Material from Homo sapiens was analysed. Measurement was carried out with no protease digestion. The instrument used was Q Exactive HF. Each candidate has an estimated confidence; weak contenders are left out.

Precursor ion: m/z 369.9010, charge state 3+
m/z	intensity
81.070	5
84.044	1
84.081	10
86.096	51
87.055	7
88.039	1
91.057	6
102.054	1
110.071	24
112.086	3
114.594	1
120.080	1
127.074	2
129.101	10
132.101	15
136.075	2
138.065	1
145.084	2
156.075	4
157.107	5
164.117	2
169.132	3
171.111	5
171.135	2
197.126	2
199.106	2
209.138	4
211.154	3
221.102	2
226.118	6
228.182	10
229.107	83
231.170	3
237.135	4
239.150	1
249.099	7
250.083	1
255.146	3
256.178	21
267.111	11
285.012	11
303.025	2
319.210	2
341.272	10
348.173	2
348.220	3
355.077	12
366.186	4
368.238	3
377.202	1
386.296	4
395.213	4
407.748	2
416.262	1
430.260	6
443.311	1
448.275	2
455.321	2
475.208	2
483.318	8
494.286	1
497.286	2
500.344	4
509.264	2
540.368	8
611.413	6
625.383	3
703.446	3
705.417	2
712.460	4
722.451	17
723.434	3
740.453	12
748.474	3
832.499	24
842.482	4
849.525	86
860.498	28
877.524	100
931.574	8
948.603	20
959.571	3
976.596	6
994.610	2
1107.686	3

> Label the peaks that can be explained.
m/z 132.101: y1 +L
m/z 231.170: y2 +V
m/z 368.238: y3 +H
m/z 497.286: y4 +E
m/z 625.383: y5 +K
m/z 256.178: b2 +RV
m/z 483.318: b4 +IN
m/z 611.413: b5 +K
m/z 740.453: b6 +E
m/z 877.524: b7 +H
m/z 976.596: b8 +V
m/z 239.150: b2-NH3
m/z 120.080: b2-NH3++
m/z 722.451: b6-H2O
m/z 723.434: b6-NH3
m/z 860.498: b7-NH3
m/z 430.260: b7-H2O++
m/z 959.571: b8-NH3
m/z 228.182: a2
m/z 341.272: a3
m/z 455.321: a4
m/z 712.460: a6
m/z 849.525: a7
m/z 948.603: a8
m/z 1107.686: prec
m/z 267.111: int. EH
m/z 348.173: int. EHV-H2O
m/z 366.186: int. EHV
m/z 377.202: int. KEH-H2O
m/z 395.213: int. KEH
m/z 494.286: int. KEHV
m/z 509.264: int. NKEH
m/z 84.044: E-H2O immonium
m/z 84.081: K-NH3 immonium
m/z 86.096: L/I immonium
m/z 87.055: N immonium
m/z 110.071: H immonium

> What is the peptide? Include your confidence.
RVINKEHVL [confident]

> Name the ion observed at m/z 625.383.
The ion observed at m/z 625.383 is y5. It represents the last 5 residues (KEHVL), charge 1+.

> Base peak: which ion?
m/z 877.524 is b7: the first 7 residues (RVINKEH), charge 1+.

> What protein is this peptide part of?
Centromere protein W (CENPW, Q5EE01), residues 68 to 76.

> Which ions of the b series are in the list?
b2, b4, b5, b6, b7 and b8.